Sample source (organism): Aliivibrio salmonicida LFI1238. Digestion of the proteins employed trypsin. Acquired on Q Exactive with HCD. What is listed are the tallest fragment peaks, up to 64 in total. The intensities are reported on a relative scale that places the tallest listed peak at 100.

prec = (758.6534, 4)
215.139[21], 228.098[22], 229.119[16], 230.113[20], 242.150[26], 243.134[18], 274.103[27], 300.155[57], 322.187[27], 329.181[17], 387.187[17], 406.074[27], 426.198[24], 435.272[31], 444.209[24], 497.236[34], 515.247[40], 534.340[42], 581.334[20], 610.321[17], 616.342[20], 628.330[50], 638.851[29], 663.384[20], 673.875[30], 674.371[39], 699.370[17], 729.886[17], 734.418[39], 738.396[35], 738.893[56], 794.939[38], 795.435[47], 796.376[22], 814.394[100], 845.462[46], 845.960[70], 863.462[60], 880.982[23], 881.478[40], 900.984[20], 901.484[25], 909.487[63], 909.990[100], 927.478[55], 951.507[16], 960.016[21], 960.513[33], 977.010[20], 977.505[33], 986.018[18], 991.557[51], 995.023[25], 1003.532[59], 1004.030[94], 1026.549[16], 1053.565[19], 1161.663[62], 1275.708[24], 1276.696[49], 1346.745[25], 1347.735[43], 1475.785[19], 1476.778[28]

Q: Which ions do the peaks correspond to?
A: y2 +FR (322.187), y3 +I (435.272), y4 +V (534.340), y5 +E (663.384), y6 +A (734.418), y7 +E (863.462), y8 +K (991.557), y10 +GL (1161.663), y10^2+ (581.334), y11 +N (1275.708), y12 +A (1346.745), y12^2+ (673.875), y13 +E (1475.785), y13^2+ (738.396), y14^2+ +L (794.939), y15^2+ +T (845.462), y16^2+ +A (880.982), y17^2+ +G (909.487), y18^2+ +T (960.016), y19^2+ +S (1003.532), b3 +AGL (242.150), b4 +S (329.181), b5 +D (444.209), b6 +A (515.247), b7 +I (628.330), b8 +A (699.370), b9 +D (814.394), b10 +L (927.478), b11 +V (1026.549), y13-NH3^2+ (729.886), y17-NH3^2+ (900.984), y18-NH3^2+ (951.507), y19-NH3^2+ (995.023), b5-H2O (426.198), b6-H2O (497.236), b7-H2O (610.321), int TL (215.139), int DL (229.119), int TGA (230.113), int LE (243.134), int SDA (274.103), int DAI (300.155), int LSDA (387.187), y12^2+ isotope (674.371), y13^2+ isotope (738.893), y14^2+ isotope (795.435), y15^2+ isotope (845.960), y16^2+ isotope (881.478), y17-NH3^2+ isotope (901.484), y17^2+ isotope (909.990), y18^2+ isotope (960.513), y19^2+ isotope (1004.030), y13 isotope (1476.778)

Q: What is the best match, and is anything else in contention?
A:
  AGLSDAIADLVSTGATLEANGLKEAEVIFR - 0.99

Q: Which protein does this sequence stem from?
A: ATP phosphoribosyltransferase (hisG, B6EJ87), residues 160 to 189.

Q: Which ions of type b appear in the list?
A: b3, b4, b5, b6, b7, b8, b9, b10 and b11.

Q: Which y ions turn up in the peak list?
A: y2, y3, y4, y5, y6, y7, y8, y10, y11, y12, y13, y14, y15, y16, y17, y18 and y19.

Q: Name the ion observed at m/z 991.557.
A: m/z 991.557, ion y8, the last 8 residues (KEAEVIFR), charge 1+.